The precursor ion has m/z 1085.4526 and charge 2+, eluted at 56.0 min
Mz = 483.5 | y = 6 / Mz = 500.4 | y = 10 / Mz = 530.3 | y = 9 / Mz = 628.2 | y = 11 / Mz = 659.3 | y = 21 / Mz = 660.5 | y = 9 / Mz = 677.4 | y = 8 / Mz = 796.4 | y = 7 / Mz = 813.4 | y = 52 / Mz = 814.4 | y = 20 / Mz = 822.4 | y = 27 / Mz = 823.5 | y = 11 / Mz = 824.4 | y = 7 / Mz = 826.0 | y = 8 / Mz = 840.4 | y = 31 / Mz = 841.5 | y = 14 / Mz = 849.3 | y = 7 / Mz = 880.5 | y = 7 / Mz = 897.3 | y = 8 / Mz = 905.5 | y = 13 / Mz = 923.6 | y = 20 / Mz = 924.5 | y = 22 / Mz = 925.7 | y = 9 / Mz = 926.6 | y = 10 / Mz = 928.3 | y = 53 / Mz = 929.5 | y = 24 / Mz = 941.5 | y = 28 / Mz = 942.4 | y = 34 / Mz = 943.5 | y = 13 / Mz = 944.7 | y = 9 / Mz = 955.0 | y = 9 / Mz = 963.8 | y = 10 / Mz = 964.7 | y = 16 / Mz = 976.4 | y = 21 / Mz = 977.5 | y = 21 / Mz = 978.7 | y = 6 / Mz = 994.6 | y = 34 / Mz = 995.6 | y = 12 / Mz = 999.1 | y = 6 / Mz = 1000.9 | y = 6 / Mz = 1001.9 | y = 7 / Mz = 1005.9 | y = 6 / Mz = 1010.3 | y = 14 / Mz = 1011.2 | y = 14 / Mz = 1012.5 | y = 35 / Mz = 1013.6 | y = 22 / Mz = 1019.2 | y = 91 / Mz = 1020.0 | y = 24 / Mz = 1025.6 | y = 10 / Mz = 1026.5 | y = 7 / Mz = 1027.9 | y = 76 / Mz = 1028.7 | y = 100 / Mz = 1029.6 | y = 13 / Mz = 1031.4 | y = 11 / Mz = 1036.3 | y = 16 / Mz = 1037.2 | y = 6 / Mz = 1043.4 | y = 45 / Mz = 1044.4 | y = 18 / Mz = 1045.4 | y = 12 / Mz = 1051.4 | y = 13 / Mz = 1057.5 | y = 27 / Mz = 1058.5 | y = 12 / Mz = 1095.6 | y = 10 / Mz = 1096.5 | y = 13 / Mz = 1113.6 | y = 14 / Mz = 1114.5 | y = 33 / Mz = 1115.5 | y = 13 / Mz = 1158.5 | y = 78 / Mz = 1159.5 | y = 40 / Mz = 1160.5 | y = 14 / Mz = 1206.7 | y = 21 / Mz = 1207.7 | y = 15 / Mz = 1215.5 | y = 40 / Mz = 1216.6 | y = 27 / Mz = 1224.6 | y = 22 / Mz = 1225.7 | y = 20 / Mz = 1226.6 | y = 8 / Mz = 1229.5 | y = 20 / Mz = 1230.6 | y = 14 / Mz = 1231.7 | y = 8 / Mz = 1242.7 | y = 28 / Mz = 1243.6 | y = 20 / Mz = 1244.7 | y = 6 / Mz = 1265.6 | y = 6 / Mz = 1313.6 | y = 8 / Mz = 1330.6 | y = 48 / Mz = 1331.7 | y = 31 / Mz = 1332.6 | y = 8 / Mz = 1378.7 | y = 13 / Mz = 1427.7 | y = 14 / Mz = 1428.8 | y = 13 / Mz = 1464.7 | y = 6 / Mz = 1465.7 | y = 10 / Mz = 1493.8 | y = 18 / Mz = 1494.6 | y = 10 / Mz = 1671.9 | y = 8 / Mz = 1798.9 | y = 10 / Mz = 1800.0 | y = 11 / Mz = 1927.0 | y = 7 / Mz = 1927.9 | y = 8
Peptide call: SVLDDFYTATEGQY[+79.9663]QQQP (prob. 0.99)
Modified residues: phosphorylation on Y14; Formula: C92H133N22O37P; Precursor mass error: -1.5 ppm; Share of listed intensity explained: 40%; Backbone bonds with an ion: 11 of 17; Observed mass: 2168.891 Da; Termini: one end was not made by the enzyme
Fragment annotation:
| m/z | ion |
|---|---|
| 500.4 | y4+ |
| 530.3 | b5+ |
| 659.3 | b6-H2O+ |
| 660.5 | b6-H2O+ iso1 |
| 677.4 | b6+ |
| 822.4 | b7-H2O+ |
| 823.5 | b7-H2O+ iso1 |
| 840.4 | b7+ |
| 841.5 | b7+ iso1 |
| 928.3 | y7+ |
| 929.5 | y7+ iso1 |
| 941.5 | b8+ |
| 1012.5 | b9+ |
| 1013.6 | b9+ iso1 |
| 1057.5 | y8+ |
| 1058.5 | y8+ iso1 |
| 1095.6 | b10-H2O+ |
| 1113.6 | b10+ |
| 1158.5 | y9+ |
| 1159.5 | y9+ iso1 |
| 1224.6 | b11-H2O+ |
| 1225.7 | b11-H2O+ iso1 |
| 1229.5 | y10+ |
| 1230.6 | y10+ iso1 |
| 1242.7 | b11+ |
| 1243.6 | b11+ iso1 |
| 1330.6 | y11+ |
| 1331.7 | y11+ iso1 |
| 1427.7 | b13+ |
| 1428.8 | b13+ iso1 |
| 1493.8 | y12+ |
| 1494.6 | y12+ iso1 |
| 1798.9 | b15+ |
| 1800.0 | b15+ iso1 |
| 1927.0 | b16+ |
| 1927.9 | b16+ iso1 |

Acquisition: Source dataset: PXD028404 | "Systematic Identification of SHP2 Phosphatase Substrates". Organism(s): Homo sapiens. Recorded for this sample: strain: HEK293 SHP2 knockout; material: cells; genotype: SHP2 C459S/D425A substrate-trapping mutant; treatment: EGF; extract: global, PT66 phosphotyrosine antibody and PolyMAC enrichment. The peptides result from digestion with trypsin. Run on LTQ Orbitrap Velos, fragmented with CID. Fragment tolerance: 0.5 m/z.